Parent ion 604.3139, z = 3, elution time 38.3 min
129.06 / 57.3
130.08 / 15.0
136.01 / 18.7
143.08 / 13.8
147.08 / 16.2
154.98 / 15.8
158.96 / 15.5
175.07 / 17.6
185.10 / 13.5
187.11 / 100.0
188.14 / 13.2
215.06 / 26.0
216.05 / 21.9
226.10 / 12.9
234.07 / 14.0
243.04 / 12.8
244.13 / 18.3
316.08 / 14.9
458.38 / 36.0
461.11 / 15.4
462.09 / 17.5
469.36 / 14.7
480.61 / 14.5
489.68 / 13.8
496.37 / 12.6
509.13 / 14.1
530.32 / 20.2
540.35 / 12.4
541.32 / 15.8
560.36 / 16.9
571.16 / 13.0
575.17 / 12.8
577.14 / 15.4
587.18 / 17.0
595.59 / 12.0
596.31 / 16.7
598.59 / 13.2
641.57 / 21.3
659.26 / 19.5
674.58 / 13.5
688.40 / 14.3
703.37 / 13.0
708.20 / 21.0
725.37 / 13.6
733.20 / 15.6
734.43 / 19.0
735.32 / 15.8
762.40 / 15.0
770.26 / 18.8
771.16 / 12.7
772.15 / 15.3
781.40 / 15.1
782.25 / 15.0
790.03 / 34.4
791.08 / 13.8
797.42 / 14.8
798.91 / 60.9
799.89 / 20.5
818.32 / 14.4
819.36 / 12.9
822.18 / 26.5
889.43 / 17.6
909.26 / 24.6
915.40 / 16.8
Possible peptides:
  TLEE(cam)TYKNTNVNLSK | 0.65
  TLE(cam)ETYKNTNVNLSK | 0.15
The fragments leave the site open.
Protein match: Uncharacterized protein (A0A913WWE5)
Protein positions: 1187-1201
Peak assignments for the leading candidate: 147.08 (y1 +K), 234.07 (y2 +S), 461.11 (y4 +NL), 560.36 (y5 +V), 889.43 (y8 +NTN), 641.57 (y11²⁺ +TYK), 734.43 (y12²⁺ +E(cam)), 798.91 (y13²⁺ +E), 215.06 (b2 +TL), 530.32 (b4 +EE(cam)), 129.06 (y1-H2O), 187.11 (a2), 598.59 (parent-H2O³⁺), 136.01 (Imm-Y)

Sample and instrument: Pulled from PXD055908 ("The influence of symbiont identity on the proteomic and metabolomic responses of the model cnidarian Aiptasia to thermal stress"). Taxon: Exaiptasia diaphana. Digested with trypsin. Spectra from Orbitrap Fusion Lumos, fragmentation method HCD. Fragments were measured at unit resolution, so match them within 0.5 m/z.